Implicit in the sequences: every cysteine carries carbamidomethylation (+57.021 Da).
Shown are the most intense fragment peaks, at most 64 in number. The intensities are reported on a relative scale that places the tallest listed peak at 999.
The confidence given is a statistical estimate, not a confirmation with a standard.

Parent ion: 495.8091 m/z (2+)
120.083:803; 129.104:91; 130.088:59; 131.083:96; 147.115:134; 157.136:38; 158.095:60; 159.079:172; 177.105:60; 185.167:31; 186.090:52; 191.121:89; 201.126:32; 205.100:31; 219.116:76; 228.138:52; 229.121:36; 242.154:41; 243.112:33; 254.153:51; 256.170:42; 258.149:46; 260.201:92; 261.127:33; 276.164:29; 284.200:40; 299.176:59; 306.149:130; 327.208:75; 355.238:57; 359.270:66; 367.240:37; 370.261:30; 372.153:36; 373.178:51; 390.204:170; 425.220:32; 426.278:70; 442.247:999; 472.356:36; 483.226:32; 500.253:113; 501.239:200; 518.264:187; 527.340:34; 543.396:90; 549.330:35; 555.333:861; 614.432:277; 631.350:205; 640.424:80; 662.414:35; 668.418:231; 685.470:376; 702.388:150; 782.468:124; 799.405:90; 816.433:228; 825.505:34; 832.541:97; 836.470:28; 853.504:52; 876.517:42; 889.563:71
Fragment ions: imm(F) (120.083), y1-H2O+ (129.104), y1-NH3+ (130.088), a2+ (131.083), y1+ (147.115), b2+ (159.079), AAL internal (256.170), y2+ (260.201), ALV internal (284.200), b3+ (306.149), AAAL internal (327.208), AALV internal (355.238), y3+ (359.270), y4+ (472.356), y5+ (543.396), y6+ (614.432), y7+ (685.470), y8+ (832.541), y9+ (889.563)
Assignment: TGFAAALVLK (0.99)
Mods: none | Monoisotopic mass: 989.5910 Da | Mass error: +12.8 ppm | Share of listed intensity explained: 36% | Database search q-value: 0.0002 | Neutral mass: 989.604 Da | Stretches of unproven order: none
Likely also present: RGLDILNALQNEK [z=3] - y3+ (390.204), b4+ (442.247), y4+ (518.264), b5+ (555.333), y5+ (631.350), b6+ (668.418), y6+ (702.388), b7+ (782.468), y7+ (816.433), b8+ (853.504)

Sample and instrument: Experimental condition: material: bacterial cells; medium: meat simulation medium; time: exponential growth phase. enzyme=trypsin. Which instrument and fragmentation? Q Exactive HF-X and HCD.